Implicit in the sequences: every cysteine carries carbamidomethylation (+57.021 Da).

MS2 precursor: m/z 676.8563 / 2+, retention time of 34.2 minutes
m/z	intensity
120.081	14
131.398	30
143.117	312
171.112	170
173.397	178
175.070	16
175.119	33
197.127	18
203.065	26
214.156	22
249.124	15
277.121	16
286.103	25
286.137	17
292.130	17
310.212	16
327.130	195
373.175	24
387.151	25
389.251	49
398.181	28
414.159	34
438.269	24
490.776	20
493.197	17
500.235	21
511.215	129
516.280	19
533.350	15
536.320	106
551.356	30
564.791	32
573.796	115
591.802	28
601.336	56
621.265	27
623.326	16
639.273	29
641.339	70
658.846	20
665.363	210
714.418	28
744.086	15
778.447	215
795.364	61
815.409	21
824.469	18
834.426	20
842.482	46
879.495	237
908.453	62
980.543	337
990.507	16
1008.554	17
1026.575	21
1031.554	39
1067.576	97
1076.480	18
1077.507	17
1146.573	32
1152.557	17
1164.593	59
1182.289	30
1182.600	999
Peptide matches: {"AVN[+0.9840]STTLEFTLR": 0.99}
Calculated monoisotopic mass: 1351.6983 Da
Mass error: -0.2 ppm
Share of listed intensity explained: 66%
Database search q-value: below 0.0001
Source protein: Oligopeptide-binding protein AppA (appA2, A0A0D8FSY8)
Location: 106-117
Organism: Ferrimicrobium acidiphilum
Measured neutral mass: 1351.698 Da
Order not shown by the fragments: T10-L11
Fragment matches: 175.12 (y1) | 389.25 (y3) | 536.32 (y4) | 665.36 (y5) | 778.45 (y6) | 879.50 (y7) | 980.54 (y8) | 490.78 (y8++) | 1067.58 (y9) | 1182.60 (y10) | 591.80 (y10++) | 641.34 (y11++) | 171.11 (b2) | 286.14 (b3) | 373.18 (b4) | 1164.59 (y10-H2O) | 143.12 (a2) | 175.07 (N[+0.9840]S-CO internal) | 203.07 (N[+0.9840]S internal) | 249.12 (FT internal) | 277.12 (EF internal) | 120.08 (immonium F)

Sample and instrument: Biological source: Ferrimicrobium acidiphilum DSM 19497. Recorded for this sample: run type: fraction series; strain: DSM 19497; material: cells; fraction: basic reverse phase fraction 09. Proteins were digested with trypsin. Spectra were recorded on Orbitrap Fusion using HCD fragmentation.